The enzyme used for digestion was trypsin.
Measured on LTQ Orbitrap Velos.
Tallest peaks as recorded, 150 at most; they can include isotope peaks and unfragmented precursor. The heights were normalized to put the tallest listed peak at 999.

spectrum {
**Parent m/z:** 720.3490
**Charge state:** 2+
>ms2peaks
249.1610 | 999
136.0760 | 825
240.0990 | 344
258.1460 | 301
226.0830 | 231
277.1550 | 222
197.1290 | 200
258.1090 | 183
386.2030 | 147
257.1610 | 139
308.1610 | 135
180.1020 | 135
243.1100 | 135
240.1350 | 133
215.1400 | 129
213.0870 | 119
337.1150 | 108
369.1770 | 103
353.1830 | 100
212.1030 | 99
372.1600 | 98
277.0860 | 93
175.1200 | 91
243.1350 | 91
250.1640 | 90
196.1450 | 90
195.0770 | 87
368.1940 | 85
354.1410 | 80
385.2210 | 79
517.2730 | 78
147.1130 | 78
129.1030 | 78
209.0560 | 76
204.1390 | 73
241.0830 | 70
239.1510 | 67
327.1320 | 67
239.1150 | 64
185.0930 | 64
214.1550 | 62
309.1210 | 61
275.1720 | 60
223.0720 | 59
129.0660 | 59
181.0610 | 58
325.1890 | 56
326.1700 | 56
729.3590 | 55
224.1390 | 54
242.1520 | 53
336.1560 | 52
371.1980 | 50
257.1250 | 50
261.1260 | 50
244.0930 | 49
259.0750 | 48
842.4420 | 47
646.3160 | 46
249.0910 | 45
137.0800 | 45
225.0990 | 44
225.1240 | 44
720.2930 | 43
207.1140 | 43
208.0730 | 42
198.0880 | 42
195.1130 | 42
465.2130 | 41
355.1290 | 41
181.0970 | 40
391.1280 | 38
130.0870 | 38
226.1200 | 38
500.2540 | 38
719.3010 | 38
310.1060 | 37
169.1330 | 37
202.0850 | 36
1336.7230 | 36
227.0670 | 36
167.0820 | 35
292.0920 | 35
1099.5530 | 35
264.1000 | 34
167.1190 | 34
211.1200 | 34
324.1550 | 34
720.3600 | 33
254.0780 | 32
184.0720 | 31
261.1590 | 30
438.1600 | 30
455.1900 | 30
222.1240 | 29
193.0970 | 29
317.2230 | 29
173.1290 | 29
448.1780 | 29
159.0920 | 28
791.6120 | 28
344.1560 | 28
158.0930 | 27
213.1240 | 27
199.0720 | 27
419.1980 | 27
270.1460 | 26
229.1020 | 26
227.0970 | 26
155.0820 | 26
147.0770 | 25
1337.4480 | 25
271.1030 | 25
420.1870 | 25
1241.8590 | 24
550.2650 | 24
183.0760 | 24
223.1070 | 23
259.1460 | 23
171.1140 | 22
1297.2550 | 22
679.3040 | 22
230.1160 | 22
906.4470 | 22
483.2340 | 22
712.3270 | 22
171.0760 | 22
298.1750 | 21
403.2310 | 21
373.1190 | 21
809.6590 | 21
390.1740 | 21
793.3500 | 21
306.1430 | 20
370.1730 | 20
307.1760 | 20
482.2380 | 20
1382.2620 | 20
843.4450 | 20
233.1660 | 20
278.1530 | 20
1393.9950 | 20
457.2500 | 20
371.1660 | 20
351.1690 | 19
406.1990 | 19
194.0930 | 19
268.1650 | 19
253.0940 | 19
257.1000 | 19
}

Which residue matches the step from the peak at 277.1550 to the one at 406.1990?
The difference is 129.0440, which corresponds to glutamate (E), residue mass 129.0426.

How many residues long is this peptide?
The peptide is 11 residues long.

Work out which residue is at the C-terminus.
Lysine [K].

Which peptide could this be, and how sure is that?
YLEQLM[Oxidation]ENQQK
Assignment confidence: firm
Other possibilities: none found

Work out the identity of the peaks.
y(1)	147.1130
y(2)	275.1720
y(3)	403.2310
y(4)	517.2730
y(5)	646.3160
y(6)	793.3500
b(2)	277.1550
b(3)	406.1990
y(1)-H2O	129.1030
y(1)-NH3	130.0870
y(2)-H2O	257.1610
y(2)-NH3	258.1460
y(3)-H2O	385.2210
y(3)-NH3	386.2030
y(7)-CH4SO	842.4420
b(2)-H2O	259.1460
a(2)	249.1610
int NQQ	371.1660
int M[Oxidation]EN-H2O	373.1190
int M[Oxidation]EN	391.1280
Y immonium	136.0760
Y immonium M+1	137.0800
a(2) M+1	250.1640
y(7)-CH4SO M+1	843.4450

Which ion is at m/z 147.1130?
m/z: 147.1130 | Ion: y(1) | Description: the last residue (K), charge 1+